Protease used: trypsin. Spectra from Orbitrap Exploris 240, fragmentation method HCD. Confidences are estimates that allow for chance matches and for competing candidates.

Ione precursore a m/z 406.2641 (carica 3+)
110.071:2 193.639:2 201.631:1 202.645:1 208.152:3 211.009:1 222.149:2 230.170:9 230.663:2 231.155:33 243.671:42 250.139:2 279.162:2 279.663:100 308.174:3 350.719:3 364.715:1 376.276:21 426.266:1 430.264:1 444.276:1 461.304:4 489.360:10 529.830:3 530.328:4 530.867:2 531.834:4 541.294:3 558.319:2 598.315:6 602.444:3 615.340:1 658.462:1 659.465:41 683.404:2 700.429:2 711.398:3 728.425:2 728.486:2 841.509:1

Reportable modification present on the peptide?
Yes; a TMT 6/10/11-plex tag on the N-terminus, deamidation on N3 and a TMT 6/10/11-plex tag on K7.

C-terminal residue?
Lysine, written K.

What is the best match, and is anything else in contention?
* [TMT6plex]-RGN[Deamidated]GLIK[TMT6plex] 0.98

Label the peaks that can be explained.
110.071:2[?] 193.639:2[b1++] 201.631:1[?] 202.645:1[?] 208.152:3[?] 211.009:1[?] 222.149:2[b2++] 230.170:9[cleaved tag] 230.663:2[?] 231.155:33[?] 243.671:42[?] 250.139:2[?] 279.162:2[?] 279.663:100[b3++] 308.174:3[b4++] 350.719:3[?] 364.715:1[b5++] 376.276:21[y1+] 426.266:1[b2-NH3+] 430.264:1[?] 444.276:1[?] 461.304:4[?] 489.360:10[y2+] 529.830:3[?] 530.328:4[a3+] 530.867:2[?] 531.834:4[?] 541.294:3[b3-NH3+] 558.319:2[b3+] 598.315:6[b4-NH3+] 602.444:3[y3+] 615.340:1[b4+] 658.462:1[?] 659.465:41[y4+] 683.404:2[?] 700.429:2[a5+] 711.398:3[b5-NH3+] 728.425:2[b5+] 728.486:2[?] 841.509:1[b6+]

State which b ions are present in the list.
b1, b2, b3, b4, b5 and b6.